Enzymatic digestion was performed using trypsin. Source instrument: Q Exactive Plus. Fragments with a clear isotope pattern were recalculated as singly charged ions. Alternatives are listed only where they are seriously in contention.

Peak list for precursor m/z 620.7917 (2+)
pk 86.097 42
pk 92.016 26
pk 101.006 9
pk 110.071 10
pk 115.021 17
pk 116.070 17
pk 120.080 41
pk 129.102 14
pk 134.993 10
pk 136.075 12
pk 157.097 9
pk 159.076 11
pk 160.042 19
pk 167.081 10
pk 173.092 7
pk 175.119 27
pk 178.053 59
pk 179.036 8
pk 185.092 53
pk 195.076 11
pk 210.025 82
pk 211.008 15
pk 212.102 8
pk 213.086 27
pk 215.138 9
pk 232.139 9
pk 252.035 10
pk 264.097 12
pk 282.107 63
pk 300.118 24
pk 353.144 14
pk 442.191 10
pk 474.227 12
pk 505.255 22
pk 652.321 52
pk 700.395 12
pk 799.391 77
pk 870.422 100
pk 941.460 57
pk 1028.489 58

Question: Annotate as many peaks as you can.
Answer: y1 +R at 175.119, y4 +C[Carbamidomethyl]VA at 505.255, y5 +F at 652.321, y6 +F at 799.391, y7 +A at 870.422, y8 +A at 941.460, y9 +S at 1028.489, b2 +N[Deamidated]P at 213.086, b3 +S at 300.118, b5 +AA at 442.191, b2-H2O at 195.076, b3-H2O at 282.107, b4-H2O at 353.144, a2 at 185.092, internal SA at 159.076, immonium F at 120.080

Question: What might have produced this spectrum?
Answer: N[Deamidated]PSAAFFC[Carbamidomethyl]VAR - secure

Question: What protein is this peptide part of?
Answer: Gamma-glutamylcyclotransferase (GGCT, O75223), residues 35 to 45.

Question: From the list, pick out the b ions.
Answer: b2, b3 and b5.

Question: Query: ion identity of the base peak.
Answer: The peak at m/z 870.422 is the ion y7, which here means the last 7 residues (AFFCVAR), charge 1+.

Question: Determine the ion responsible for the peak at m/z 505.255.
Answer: For m/z 505.255, the assignment is y4: the last 4 residues (CVAR), charge 1+.